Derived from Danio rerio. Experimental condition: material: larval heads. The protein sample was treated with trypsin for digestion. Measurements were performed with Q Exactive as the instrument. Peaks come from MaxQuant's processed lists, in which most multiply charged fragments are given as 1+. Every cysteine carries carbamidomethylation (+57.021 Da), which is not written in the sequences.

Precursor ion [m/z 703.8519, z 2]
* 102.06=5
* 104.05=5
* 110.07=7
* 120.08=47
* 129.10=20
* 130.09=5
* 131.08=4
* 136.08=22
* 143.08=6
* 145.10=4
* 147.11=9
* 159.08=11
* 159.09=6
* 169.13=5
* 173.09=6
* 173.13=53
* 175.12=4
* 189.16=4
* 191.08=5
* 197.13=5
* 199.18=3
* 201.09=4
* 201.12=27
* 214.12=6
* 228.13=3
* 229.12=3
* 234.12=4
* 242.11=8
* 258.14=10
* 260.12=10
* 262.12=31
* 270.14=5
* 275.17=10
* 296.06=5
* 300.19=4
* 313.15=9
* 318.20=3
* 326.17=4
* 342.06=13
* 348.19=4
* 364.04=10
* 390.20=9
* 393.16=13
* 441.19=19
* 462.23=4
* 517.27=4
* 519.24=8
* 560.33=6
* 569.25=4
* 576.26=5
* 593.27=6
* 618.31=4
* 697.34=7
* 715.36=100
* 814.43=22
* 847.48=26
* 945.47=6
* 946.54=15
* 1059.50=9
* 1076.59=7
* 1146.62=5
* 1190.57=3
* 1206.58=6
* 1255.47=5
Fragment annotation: [(102.06, "imm(E)"), (104.05, "imm(M)"), (120.08, "imm(F)"), (129.10, "y1-H2O"), (130.09, "y1-NH3"), (147.11, "y1"), (169.13, "internal-VP-CO"), (173.13, "a2"), (197.13, "internal-VP"), (201.12, "b2"), (229.12, "internal-VE"), (234.12, "internal-FN-CO"), (258.14, "y2-NH3"), (262.12, "internal-FN"), (275.17, "y2"), (326.17, "internal-PVE"), (348.19, "b3"), (390.20, "y3"), (393.16, "internal-FNM"), (441.19, "internal-PVED"), (462.23, "b4"), (519.24, "y4"), (593.27, "b5"), (618.31, "y5"), (715.36, "y6"), (814.43, "y7"), (945.47, "y8"), (1206.58, "y10")]
Likeliest peptide: SIFNMVPVEDQK
Confidence in the match: high
Alternatives: none
Modifications: none
Chemical formula: C62H99N15O20S
Error: -1.4 ppm
Share of listed intensity explained: 63%
Bond coverage: 10 of 11
Organism: Danio rerio
Neutral mass: 1405.689 Da